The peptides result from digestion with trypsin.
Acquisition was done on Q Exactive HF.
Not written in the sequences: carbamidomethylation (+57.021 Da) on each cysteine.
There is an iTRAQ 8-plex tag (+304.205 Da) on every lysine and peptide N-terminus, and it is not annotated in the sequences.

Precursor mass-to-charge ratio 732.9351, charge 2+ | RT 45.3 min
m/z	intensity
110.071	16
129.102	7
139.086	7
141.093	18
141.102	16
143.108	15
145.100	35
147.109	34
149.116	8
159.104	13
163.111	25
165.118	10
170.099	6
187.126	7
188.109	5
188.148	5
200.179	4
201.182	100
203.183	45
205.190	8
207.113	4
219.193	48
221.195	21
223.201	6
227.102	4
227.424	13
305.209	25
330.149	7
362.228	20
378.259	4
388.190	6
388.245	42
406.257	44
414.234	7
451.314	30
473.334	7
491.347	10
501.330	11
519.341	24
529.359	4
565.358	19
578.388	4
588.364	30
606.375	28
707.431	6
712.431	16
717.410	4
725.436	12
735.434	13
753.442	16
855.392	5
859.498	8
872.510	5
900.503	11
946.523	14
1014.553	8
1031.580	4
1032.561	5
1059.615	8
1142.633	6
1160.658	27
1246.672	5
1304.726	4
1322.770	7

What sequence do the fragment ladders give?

Converting the precursor at m/z 732.9351 (2+) to neutral mass gives 1463.856 Da.

y series, C-terminal residue first, counted from water plus a proton (19.018):
y1 451.314: +432.296 = K(+304.21)
y2 565.358: +114.044 = N
y3 712.431: +147.073 = F
y4 859.498: +147.067 = F
y5 946.523: +87.025 = S
y6 1059.615: +113.092 = L/I
Between the last y ion and the whole peptide (MH+): 405.25 = T with the terminal +304.21

Stepping through the b ions from the N-terminus, beginning from a proton (1.007):
b1 406.257: +405.250 = T with the terminal +304.21
b2 519.341: +113.084 = L/I
b3 606.375: +87.034 = S
b4 753.442: +147.067 = F
b5 900.503: +147.061 = F
b6 1014.553: +114.050 = N
Last b -> MH+ - H2O (whole peptide): 432.30 = K(+304.21)

The matched peptide reads TLSFFNK and has a calculated mass of 1463.860 Da. Note that the steps do not separate L from I.

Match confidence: high
Identified fragments:
406.26: b1
451.31: y1
588.36: b3-H2O
606.38: b3
305.21: intact tag
519.34: b2
565.36: y2
712.43: y3
753.44: b4
946.52: y5
735.43: b4-H2O
900.50: b5
501.33: b2-H2O
491.35: a2
1014.55: b6
859.50: y4
1059.62: y6
872.51: a5
578.39: a3
378.26: a1